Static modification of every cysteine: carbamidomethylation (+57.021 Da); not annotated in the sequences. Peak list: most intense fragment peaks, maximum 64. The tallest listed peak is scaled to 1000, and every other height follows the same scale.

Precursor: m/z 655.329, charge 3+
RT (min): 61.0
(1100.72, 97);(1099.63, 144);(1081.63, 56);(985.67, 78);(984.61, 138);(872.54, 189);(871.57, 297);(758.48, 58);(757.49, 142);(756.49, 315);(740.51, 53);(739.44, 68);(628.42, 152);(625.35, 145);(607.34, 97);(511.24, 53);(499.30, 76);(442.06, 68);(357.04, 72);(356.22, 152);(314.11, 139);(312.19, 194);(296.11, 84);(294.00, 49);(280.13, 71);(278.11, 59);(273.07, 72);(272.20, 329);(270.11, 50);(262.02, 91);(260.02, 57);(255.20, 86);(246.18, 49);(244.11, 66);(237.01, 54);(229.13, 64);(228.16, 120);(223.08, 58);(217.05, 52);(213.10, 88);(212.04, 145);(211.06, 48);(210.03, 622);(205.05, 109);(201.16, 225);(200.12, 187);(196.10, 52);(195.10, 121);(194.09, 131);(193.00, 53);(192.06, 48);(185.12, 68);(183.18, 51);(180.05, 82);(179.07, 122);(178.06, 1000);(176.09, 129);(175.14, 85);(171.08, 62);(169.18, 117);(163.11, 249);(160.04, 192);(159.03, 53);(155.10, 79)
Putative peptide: NLQPDTPVDIN(deam)QENIPR
Match probability: 0.65
Competing matches: NLQPDTPVDINQ(deam)ENIPR (prob. 0.35)
The site of the modification is ambiguous.
Peak labels under the best match: {"y2": 272.20, "y6": 756.49, "y7": 871.57, "y7 iso1": 872.54, "a2": 200.12, "y5": 628.42, "b3": 356.22, "y9": 1099.63, "y6 iso1": 757.49, "y8": 984.61, "b2": 228.16, "y9 iso1": 1100.72, "y2-NH3": 255.20, "y1": 175.14, "y8 iso1": 985.67, "y4": 499.30, "y6-NH3": 739.44, "y9-H2O": 1081.63}

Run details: Proteins were cut into peptides with trypsin. Fragmentation was done with HCD. Fragment tolerance: 0.5 m/z.